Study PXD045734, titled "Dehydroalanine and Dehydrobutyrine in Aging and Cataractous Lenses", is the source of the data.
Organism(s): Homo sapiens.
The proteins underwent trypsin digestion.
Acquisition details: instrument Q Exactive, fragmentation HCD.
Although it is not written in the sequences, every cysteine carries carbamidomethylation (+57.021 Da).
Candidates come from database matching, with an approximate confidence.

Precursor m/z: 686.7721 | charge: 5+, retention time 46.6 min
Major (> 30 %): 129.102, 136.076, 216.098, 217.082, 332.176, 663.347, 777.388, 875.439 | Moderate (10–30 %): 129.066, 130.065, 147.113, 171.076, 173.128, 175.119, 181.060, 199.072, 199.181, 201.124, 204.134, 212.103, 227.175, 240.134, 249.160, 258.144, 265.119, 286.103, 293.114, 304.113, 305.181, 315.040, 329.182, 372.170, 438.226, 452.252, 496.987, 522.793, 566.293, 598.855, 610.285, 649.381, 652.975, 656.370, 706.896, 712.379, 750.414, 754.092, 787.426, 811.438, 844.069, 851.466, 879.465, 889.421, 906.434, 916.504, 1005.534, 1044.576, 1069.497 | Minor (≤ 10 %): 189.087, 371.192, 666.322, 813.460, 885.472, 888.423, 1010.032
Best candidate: TDSLSSLRPIKVDSQEHKIILYENPNFTGK [99%]
PTMs: none
Molecular formula: C152H245N41O49
Error: +8.8 ppm
Bonds covered: 16 of 29
Observed mass: 3428.824 Da
Order not fixed by the main ion series: T1-D2, L4-I10, K11-V12, Q15-I19
Fragment annotation:
147.11: y1
204.13: y2
305.18: y3
452.25: y4
566.29: y5
663.35: y6
332.18: y6++
777.39: y7
906.43: y8
1069.50: y9
787.43: y20+++
217.08: b2
304.11: b3
649.38: b12++
706.90: b13++
750.41: b14++
712.38: b19+++
129.10: y1-H2O
888.42: y8-H2O
199.07: b2-H2O
286.10: b3-H2O
189.09: a2
173.13: internal-SL-CO
199.18: internal-II-CO
201.12: internal-SL
212.10: internal-NP
216.10: internal-SQ
227.18: internal-II
265.12: internal-YE-CO
293.11: internal-YE
136.08: immonium Y